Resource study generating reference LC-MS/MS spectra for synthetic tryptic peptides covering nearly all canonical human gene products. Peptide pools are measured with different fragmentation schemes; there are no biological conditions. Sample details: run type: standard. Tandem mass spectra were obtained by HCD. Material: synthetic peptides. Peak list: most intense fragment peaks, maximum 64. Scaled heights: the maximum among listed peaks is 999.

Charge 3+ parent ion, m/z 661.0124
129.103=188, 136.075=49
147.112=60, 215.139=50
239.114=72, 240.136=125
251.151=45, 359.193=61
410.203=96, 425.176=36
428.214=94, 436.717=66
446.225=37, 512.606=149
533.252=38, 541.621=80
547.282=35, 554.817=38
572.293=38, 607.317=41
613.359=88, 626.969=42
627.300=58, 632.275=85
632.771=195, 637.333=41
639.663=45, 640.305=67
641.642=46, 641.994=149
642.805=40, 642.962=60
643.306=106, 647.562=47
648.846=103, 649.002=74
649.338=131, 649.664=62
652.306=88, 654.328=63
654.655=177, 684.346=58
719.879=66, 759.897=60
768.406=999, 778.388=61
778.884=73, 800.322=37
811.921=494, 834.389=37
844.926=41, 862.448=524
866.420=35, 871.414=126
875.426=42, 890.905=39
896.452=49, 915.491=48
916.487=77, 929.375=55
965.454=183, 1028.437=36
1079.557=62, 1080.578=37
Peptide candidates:
1. GSLTSPAAAVSNHGERSLAR (prob. 0.90)
PTMs: none
Formula: C81H137N29O29
Calculated monoisotopic mass: 1980.0137 Da
Error: +0.8 ppm
Matched intensity: 41%
Cleavages seen: 5 of 19
Precursor neutral mass: 1980.015 Da
Matched peaks: 215.139 [internal-LT], 240.136 [b3-H2O], 359.193 [b4], 428.214 [b5-H2O], 446.225 [b5], 648.846 [y12++], 719.879 [y14++], 759.897 [y15-NH3++], 768.406 [y15++], 811.921 [y16++], 862.448 [y17++]